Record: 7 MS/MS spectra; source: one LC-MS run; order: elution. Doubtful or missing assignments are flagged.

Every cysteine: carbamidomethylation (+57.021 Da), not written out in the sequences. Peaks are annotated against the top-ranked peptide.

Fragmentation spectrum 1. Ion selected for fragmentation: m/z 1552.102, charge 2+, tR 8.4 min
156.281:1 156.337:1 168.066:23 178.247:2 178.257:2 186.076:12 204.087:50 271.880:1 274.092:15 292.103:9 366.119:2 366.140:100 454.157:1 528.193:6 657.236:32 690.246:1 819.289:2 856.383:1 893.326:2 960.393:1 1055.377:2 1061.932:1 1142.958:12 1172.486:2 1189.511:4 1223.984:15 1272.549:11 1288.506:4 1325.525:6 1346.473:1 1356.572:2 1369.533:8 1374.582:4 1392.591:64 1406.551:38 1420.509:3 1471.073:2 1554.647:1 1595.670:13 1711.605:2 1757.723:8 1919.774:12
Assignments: none
Rank 1: no confident match
Observed mass: 3102.189 Da

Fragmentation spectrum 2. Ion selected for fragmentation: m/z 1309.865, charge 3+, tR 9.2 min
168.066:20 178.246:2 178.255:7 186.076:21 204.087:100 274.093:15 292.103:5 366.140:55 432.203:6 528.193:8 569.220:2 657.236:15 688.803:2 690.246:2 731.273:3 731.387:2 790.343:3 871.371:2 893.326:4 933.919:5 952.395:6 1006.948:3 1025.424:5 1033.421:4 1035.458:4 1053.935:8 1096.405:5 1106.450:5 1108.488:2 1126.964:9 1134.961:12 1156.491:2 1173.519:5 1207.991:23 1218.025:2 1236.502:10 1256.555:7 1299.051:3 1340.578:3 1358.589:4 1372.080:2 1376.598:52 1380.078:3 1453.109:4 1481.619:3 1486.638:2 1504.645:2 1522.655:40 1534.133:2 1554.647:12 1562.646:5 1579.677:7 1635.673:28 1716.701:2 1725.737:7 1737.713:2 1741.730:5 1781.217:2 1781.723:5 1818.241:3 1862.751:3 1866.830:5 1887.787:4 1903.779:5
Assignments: none
Rank 1: no peptide assigned
Observed mass: 3926.573 Da

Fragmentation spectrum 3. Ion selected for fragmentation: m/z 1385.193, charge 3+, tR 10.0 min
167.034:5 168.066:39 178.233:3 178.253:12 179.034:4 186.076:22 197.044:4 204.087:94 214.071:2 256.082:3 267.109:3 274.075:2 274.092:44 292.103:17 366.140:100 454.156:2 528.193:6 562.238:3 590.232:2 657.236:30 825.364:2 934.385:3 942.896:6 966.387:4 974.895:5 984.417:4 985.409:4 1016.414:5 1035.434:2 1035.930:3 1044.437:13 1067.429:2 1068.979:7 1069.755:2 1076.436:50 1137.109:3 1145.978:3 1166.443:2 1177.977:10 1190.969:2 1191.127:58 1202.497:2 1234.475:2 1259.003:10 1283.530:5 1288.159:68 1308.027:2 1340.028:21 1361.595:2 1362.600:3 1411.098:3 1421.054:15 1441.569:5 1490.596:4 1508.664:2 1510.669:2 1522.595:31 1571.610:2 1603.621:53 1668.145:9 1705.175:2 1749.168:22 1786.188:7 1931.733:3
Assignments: 825.364 is y7, 985.409 is y8, 267.109 is b2, 590.232 is b5, 1571.610 is b13-H2O, 562.238 is a5, 168.066 is HexNAc-2H2O oxonium, 186.076 is HexNAc-H2O oxonium, 204.087 is HexNAc oxonium, 274.092 is NeuAc-H2O oxonium, 292.103 is NeuAc oxonium, 366.140 is HexHexNAc oxonium, 528.193 is Hex2HexNAc oxonium, 657.236 is HexHexNAcNeuAc oxonium, 974.895 is Y0²⁺, 1076.436 is Y1²⁺, 1177.977 is Y2²⁺, 1259.003 is Y3²⁺, 1340.028 is Y4²⁺, 1421.054 is Y5²⁺
Rank 1: HEEGHM[+15.9949]LN[+2204.7724]CTCFGQGR
Estimated probability: 90%
Also possible: -
PTMs: oxidation on M6 and an N-glycan of composition HexNAc4Hex5NeuAc2 on N8
Formula: C161H253N33O88S3
Cleavages seen: 4 of 15
Source protein: Fibronectin (FN1, P02751)
Location: 535-550
Observed mass: 4152.557 Da

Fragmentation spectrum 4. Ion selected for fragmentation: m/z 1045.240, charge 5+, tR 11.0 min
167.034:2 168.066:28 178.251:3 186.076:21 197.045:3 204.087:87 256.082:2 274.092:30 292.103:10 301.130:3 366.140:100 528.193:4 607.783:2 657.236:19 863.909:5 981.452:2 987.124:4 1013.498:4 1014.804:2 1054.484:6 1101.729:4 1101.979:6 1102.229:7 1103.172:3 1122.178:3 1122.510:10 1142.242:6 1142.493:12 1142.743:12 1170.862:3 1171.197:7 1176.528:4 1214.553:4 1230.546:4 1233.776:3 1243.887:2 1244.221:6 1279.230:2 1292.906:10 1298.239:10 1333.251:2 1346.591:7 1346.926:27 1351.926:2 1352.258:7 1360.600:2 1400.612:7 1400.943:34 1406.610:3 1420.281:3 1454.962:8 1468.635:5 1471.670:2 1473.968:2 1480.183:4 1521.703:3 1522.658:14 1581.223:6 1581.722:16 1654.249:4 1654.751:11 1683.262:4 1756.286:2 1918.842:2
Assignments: none
Rank 1: unassigned
Observed mass: 5221.164 Da

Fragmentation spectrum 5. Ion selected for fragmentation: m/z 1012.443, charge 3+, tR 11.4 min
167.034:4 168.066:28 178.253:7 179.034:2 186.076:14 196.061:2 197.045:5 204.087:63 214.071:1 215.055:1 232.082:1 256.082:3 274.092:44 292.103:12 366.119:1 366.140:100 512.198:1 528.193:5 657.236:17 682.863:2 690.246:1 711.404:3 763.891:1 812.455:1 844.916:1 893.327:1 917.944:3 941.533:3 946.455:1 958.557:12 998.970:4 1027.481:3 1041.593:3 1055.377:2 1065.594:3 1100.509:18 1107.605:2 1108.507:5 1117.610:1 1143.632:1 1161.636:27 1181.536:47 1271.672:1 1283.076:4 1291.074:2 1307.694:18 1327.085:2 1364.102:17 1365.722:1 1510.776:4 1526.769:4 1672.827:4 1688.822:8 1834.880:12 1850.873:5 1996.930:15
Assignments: 711.404 is b7, 812.455 is b8, 168.066 is HexNAc-2H2O oxonium, 186.076 is HexNAc-H2O oxonium, 204.087 is HexNAc oxonium, 366.140 is HexHexNAc oxonium, 512.198 is HexHexNAcFuc oxonium, 528.193 is Hex2HexNAc oxonium, 682.863 is Y2²⁺, 763.891 is Y3²⁺, 844.916 is Y4²⁺, 958.557 is Y0, 1161.636 is Y1, 1307.694 is Y1+Fuc, 1510.776 is Y2+Fuc, 1526.769 is Y3, 1688.822 is Y4, 1850.873 is Y5
Rank 1: TPLTANITK plus an N-glycan near 2077 Da; its composition is open
Estimated probability: 90%
Also possible: -
Observed mass: 3034.307 Da

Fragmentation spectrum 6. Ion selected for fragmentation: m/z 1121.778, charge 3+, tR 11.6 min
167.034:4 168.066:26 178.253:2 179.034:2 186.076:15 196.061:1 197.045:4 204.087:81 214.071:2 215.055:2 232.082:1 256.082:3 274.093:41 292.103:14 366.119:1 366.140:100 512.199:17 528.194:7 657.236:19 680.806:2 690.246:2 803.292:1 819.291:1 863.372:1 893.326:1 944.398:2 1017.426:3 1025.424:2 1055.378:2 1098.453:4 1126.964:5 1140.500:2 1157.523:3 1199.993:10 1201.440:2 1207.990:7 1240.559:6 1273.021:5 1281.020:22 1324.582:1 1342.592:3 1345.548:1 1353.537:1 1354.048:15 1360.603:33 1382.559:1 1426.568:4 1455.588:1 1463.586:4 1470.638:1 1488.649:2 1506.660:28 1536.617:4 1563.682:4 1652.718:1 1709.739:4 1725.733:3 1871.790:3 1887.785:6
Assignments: none
Rank 1: not identified
Observed mass: 3362.312 Da

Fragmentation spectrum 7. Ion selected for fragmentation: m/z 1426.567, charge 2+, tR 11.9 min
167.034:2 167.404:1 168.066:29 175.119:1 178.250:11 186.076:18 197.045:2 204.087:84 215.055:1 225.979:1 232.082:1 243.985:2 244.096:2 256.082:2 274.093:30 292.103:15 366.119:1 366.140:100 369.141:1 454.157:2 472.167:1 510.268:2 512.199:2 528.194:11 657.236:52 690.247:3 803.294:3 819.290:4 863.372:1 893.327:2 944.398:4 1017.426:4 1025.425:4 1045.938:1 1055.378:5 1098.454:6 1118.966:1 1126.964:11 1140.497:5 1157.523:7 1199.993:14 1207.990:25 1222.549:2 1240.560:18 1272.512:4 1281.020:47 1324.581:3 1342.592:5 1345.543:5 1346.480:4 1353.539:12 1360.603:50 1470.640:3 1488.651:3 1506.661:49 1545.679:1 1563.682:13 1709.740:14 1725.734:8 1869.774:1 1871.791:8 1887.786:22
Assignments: none
Rank 1: none found
Observed mass: 2851.119 Da

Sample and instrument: Taxon: Homo sapiens. The sample: run type: pooled QC. The peptides result from digestion with trypsin. Acquired on Orbitrap Fusion Lumos with HCD.